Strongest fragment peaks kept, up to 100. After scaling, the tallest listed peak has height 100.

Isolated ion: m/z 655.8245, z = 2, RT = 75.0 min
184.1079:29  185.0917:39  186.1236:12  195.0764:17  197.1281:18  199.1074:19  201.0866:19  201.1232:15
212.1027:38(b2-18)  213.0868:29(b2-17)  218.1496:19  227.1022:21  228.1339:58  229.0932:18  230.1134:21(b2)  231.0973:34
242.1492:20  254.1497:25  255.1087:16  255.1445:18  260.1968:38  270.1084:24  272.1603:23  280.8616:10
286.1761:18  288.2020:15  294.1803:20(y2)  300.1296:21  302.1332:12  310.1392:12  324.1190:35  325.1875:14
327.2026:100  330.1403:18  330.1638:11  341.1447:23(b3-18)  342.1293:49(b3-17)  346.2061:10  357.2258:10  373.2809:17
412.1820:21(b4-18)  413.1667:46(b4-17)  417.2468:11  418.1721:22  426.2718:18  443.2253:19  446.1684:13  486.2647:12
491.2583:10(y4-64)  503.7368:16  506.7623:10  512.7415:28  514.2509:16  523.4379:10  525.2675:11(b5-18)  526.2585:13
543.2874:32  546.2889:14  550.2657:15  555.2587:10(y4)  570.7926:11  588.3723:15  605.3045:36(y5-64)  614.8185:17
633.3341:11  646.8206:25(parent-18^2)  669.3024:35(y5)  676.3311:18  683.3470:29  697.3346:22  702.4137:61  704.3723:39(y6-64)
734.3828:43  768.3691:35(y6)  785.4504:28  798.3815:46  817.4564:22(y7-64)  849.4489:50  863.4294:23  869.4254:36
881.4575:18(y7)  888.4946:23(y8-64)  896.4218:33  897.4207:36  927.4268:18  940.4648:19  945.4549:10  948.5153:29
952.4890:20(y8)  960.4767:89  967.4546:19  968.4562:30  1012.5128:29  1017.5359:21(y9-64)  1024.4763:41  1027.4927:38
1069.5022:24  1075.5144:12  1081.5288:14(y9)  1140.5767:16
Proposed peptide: QTEALVNNM[Oxidation]FK (very high)
Modifications: oxidation on M9; Calculated monoisotopic mass: 1309.6336 Da; Precursor error: +0.6 ppm; Matched intensity: 23%; Bonds covered: 7 of 10; From protein: Partitioning protein, ParB family (CT1851, Q8KBD7); Order taken from the database: Q1-T2, N8-M9, F10-K11
Likely co-fragmented peptide: AGGNYM[Oxidation]NSQLIK, 2+, precursor 656.32. Ions: 260.1968 y2 | 300.1296 b4 | 373.2809 y3 | 588.3723 y5 | 702.4137 y6 | 849.4489 y7 | 1012.5128 y8

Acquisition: organism=Chlorobaculum tepidum TLS. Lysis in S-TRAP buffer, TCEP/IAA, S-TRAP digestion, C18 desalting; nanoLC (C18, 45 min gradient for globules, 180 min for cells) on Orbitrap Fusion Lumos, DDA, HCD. Experimental condition: material: whole cell lysate; time: 40 hours post incubation. Peptides were generated by digestion with trypsin. Fragmentation: HCD.